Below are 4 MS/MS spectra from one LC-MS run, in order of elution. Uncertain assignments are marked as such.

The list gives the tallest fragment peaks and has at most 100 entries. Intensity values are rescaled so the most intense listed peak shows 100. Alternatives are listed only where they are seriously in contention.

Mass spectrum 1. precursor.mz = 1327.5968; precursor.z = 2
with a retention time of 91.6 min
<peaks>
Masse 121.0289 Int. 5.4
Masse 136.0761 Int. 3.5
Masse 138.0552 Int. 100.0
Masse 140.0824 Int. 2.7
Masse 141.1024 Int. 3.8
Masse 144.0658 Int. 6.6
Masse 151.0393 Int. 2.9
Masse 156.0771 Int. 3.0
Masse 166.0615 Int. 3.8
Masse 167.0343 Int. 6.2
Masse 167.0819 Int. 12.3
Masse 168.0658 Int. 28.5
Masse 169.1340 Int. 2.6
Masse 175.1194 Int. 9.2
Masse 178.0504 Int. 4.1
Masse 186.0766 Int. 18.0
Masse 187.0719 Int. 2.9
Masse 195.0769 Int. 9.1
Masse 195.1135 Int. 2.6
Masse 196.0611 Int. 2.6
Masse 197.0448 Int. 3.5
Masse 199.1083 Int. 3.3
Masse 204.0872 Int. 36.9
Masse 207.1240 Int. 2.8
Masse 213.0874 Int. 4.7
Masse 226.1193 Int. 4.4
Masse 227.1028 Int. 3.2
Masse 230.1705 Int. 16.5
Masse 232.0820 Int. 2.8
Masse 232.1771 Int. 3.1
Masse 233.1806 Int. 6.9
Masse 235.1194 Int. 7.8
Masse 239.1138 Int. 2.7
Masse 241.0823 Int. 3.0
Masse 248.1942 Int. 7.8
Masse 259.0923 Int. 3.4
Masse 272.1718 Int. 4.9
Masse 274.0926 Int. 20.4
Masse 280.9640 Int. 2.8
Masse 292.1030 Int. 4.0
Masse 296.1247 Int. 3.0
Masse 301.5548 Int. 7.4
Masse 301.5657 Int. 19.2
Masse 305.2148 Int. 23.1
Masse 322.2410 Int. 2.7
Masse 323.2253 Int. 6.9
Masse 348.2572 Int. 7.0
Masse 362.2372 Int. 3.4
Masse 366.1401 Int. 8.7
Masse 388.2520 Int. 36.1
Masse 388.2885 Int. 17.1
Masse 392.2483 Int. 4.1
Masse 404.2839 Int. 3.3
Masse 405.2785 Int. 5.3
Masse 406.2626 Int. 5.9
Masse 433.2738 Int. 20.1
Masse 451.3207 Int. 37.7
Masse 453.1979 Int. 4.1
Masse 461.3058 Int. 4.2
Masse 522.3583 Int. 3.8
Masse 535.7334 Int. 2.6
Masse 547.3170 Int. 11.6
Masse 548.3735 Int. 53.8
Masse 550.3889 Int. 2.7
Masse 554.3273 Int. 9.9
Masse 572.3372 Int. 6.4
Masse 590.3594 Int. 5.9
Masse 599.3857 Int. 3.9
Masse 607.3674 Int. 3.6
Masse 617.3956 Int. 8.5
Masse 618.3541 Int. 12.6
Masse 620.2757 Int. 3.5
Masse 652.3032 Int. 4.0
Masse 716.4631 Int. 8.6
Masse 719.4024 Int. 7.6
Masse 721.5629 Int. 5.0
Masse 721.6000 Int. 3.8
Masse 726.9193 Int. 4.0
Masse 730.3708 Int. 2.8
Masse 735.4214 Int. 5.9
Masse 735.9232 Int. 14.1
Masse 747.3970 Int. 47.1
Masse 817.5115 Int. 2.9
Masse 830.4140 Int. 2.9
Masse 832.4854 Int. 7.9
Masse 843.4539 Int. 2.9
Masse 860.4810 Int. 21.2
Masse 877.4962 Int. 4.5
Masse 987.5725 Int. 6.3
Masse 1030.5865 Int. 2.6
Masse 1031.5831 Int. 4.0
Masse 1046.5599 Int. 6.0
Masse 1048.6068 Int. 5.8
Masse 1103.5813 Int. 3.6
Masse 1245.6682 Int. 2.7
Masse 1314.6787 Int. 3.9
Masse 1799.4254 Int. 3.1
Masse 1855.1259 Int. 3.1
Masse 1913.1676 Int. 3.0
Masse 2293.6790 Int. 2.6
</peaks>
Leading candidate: [+304.2071]-QNAEIWS[+79.9663]S[+79.9663]TEETVS[+79.9663]PK[+304.2071]
Conf.: weak
Close rivals: [+304.2071]-QNAEIWS[+79.9663]ST[+79.9663]EETVS[+79.9663]PK[+304.2071] - very weak; [+304.2071]-QNAEIWSS[+79.9663]T[+79.9663]EETVS[+79.9663]PK[+304.2071] - very weak
What each peak is, assuming the first: 548.3735 [y2]; 747.3970 [b4]; 451.3207 [y1]; 305.2148 [tag ion]; 860.4810 [b5]; 433.2738 [b1]; 618.3541 [b3]; 547.3170 [b2]; 716.4631 [y4-H3PO4]; 617.3956 [y3-H3PO4]; 832.4854 [a5]; 719.4024 [a4]; 1046.5599 [b6]; 590.3594 [a3]; 405.2785 [a1]; 843.4539 [b5-NH3]; 817.5115 [y5-H3PO4]; 730.3708 [b4-NH3]

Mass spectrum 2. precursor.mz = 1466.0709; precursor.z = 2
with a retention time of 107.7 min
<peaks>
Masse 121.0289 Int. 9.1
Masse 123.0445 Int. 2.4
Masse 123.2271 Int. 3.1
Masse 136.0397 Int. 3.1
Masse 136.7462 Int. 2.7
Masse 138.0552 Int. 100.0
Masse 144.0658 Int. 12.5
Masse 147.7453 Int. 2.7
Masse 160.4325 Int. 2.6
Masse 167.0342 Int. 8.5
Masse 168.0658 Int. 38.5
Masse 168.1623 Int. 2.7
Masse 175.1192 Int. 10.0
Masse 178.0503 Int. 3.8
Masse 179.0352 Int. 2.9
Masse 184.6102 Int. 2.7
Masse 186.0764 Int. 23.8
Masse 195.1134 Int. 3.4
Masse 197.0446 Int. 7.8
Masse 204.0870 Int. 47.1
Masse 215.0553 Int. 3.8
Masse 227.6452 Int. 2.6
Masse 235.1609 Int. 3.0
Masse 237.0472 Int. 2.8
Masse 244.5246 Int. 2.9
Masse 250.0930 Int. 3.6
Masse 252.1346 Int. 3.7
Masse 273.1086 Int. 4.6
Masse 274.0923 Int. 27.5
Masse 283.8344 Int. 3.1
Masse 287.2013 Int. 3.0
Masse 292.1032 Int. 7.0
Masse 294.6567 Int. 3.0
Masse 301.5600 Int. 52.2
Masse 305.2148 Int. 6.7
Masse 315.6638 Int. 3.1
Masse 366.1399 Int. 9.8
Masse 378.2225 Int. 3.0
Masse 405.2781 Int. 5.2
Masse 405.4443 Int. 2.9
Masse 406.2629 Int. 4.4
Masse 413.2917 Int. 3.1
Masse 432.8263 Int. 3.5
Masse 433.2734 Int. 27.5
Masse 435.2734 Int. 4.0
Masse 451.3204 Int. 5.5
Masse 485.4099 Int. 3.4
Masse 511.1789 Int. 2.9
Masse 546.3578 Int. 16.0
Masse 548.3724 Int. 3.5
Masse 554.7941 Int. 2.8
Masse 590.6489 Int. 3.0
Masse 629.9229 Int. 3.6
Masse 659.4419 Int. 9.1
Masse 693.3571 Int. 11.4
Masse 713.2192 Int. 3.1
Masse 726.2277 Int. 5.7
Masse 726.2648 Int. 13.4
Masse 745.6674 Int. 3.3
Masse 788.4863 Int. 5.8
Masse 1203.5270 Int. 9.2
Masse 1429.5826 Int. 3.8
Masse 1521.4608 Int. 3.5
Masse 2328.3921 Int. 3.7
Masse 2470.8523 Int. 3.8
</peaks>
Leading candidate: [+304.2071]-QIIEM[+15.9949]S[+79.9663]ADEDAS[+79.9663]GS[+79.9663]EDEEFIR
Conf.: moderate
What each peak is: 433.2734 [b1]; 546.3578 [b2]; 693.3571 [y5]; 175.1192 [y1]; 659.4419 [b3]; 305.2148 [tag ion]; 788.4863 [b4]; 405.2781 [a1]; 435.2734 [y3]

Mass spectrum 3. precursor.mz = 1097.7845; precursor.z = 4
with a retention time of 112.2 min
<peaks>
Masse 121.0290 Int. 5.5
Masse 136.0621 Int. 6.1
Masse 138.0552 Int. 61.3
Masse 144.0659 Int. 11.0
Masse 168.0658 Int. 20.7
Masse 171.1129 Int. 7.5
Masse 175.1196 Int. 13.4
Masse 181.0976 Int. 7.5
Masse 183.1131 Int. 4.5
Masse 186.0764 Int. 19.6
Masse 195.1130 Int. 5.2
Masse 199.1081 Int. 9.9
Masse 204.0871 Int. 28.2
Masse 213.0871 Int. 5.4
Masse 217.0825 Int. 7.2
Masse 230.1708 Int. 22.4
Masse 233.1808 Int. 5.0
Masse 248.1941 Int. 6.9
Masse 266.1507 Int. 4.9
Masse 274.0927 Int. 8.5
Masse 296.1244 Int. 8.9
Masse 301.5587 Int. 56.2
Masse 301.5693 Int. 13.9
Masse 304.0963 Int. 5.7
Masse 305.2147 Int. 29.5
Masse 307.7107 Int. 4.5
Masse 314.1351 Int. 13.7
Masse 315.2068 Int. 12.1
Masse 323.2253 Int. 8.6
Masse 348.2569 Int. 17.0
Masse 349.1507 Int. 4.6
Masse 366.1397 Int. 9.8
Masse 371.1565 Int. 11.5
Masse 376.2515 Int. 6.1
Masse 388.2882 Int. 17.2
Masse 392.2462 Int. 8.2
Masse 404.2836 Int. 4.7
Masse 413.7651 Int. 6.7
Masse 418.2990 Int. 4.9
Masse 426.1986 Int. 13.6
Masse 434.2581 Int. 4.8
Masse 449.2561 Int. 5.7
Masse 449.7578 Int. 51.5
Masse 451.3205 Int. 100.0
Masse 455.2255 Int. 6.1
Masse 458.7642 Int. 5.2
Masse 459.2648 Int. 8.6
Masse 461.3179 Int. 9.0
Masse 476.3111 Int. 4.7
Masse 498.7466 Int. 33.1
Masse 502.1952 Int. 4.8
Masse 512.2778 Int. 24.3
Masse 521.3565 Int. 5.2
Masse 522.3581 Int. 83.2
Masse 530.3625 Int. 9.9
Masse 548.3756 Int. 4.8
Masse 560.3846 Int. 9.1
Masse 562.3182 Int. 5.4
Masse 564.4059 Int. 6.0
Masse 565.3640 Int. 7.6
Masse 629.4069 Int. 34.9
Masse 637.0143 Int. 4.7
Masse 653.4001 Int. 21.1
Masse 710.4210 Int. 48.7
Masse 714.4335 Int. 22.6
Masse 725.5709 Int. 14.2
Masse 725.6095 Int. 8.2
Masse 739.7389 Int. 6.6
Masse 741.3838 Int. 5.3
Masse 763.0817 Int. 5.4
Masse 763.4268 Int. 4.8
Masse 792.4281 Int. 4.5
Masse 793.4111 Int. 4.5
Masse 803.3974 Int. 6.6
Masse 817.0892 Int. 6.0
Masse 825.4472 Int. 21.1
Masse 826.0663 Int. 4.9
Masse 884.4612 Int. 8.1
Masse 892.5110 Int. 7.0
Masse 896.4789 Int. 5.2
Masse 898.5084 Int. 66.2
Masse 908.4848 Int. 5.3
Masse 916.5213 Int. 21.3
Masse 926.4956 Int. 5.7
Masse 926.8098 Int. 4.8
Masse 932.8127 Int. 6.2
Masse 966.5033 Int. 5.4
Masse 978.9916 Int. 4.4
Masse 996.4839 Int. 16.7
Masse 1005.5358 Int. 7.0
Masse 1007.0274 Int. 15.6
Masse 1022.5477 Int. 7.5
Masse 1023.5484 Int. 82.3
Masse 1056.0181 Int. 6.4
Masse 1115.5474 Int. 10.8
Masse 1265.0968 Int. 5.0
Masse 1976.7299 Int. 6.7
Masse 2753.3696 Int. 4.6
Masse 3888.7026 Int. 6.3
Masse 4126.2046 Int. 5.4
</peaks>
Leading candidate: [+304.2071]-RVS[+79.9663]GPDPK[+304.2071]PGS[+79.9663]NC[+58.0055]SPAQSALSEVSSVPTN[+0.9840]GMAK[+304.2071] at M+1
Conf.: strong
What each peak is: 451.3205 [y1]; 522.3581 [y2]; 1023.5484 [y7]; 898.5084 [b6-H3PO4]; 449.7578 [b6-H3PO4++]; 710.4210 [y4]; 629.4069 [b3-H3PO4]; 498.7466 [b6++]; 305.2147 [tag ion]; 512.2778 [y7++]; 714.4335 [b8-H3PO4++]; 825.4472 [y5]; 653.4001 [y3]; 996.4839 [b6]; 314.1351 [int. PTN[+0.9840]]; 315.2068 [b3-H3PO4++]; 371.1565 [int. PTN[+0.9840]G]; 199.1081 [int. PT]; 530.3625 [int. PK[+304.2071]]; 560.3846 [b2]; 461.3179 [b1]; 296.1244 [int. PTN[+0.9840]-H2O]; 392.2462 [b5-H3PO4++]; 181.0976 [int. PT-H2O]; 171.1129 [int. PT-CO]; 217.0825 [int. SE]; 1005.5358 [y7-H2O]; 1056.0181 [b14-H3PO4++]; 455.2255 [int. PAQSA]; 304.0963 [int. N[+0.9840]GM]; 926.4956 [y6]; 213.0871 [int. PD]; 908.4848 [y6-H2O]; 763.4268 [b8++]; 502.1952 [int. PTN[+0.9840]GM]

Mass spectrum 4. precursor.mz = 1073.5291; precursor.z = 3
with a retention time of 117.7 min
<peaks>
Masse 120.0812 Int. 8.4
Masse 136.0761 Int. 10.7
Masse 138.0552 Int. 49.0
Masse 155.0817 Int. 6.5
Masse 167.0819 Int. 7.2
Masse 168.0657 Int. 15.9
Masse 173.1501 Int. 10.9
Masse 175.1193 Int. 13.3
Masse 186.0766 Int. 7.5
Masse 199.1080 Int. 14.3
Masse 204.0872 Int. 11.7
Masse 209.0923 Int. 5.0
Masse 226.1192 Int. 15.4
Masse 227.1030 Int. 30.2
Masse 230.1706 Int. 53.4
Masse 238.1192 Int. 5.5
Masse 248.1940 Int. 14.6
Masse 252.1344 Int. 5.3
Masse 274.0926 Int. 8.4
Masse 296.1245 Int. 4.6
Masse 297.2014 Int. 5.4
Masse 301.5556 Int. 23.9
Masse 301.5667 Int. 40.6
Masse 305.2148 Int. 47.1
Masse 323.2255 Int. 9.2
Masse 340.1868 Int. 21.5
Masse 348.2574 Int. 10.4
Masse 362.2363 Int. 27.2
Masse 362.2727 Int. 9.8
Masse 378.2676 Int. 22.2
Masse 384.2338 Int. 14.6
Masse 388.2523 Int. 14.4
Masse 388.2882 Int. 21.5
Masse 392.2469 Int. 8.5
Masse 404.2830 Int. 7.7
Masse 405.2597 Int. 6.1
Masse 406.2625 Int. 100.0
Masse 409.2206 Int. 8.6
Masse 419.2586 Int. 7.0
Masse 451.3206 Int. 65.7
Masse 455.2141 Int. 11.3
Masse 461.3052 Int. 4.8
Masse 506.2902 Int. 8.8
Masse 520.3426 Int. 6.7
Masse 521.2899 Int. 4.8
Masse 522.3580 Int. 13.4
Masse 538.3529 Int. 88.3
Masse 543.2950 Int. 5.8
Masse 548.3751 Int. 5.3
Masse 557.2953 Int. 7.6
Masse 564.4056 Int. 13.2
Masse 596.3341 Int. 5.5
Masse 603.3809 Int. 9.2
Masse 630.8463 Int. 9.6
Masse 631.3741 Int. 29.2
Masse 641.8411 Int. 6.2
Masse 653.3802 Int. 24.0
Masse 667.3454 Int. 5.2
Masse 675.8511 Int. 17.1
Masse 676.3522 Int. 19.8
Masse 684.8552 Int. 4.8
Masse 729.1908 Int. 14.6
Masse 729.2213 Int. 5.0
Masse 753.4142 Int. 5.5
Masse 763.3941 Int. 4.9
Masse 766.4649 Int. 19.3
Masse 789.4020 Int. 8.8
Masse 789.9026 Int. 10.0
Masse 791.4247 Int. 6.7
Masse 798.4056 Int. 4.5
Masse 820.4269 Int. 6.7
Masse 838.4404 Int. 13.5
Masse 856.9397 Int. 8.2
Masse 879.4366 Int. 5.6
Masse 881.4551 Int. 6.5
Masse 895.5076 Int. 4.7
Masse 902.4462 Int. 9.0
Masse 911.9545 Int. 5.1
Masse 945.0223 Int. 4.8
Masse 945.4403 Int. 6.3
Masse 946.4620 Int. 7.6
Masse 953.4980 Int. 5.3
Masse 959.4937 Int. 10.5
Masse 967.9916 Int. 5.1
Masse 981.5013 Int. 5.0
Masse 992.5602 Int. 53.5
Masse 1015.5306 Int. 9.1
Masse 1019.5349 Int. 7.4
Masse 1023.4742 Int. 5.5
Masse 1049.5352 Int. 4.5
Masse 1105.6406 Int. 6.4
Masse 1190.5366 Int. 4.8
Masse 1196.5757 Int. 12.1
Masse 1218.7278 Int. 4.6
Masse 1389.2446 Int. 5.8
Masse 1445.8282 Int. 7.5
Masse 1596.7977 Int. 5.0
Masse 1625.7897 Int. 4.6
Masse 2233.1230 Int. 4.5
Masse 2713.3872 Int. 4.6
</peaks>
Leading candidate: [+304.2071]-TPQPC[+58.0055]S[+79.9663]RPAS[+79.9663]PEPELLPELDSK[+304.2071] at M+1
Conf.: strong
What each peak is: 406.2625 [b1]; 538.3529 [y2]; 451.3206 [y1]; 992.5602 [y6]; 305.2148 [tag ion]; 631.3741 [b3]; 653.3802 [y3]; 378.2676 [a1]; 340.1868 [int. PEL]; 766.4649 [y4]; 1196.5757 [y18-H3PO4++]; 455.2141 [int. PELD]; 603.3809 [a3]; 946.4620 [y14-NH3++]; 520.3426 [y2-H2O]; 1105.6406 [y7]; 895.5076 [y5]; 1218.7278 [y8]

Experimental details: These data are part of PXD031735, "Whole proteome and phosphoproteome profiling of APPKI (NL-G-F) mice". The sample derives from Mus musculus. Brain proteome and phosphoproteome of APP knock-in (NL-G-F) mice were profiled with TMT labelling and compared with wild type controls to understand molecular changes in amyloid pathology. Experimental condition: material: brain. Digestion: trypsin. Recorded with HCD fragmentation (instrument: Q Exactive HF).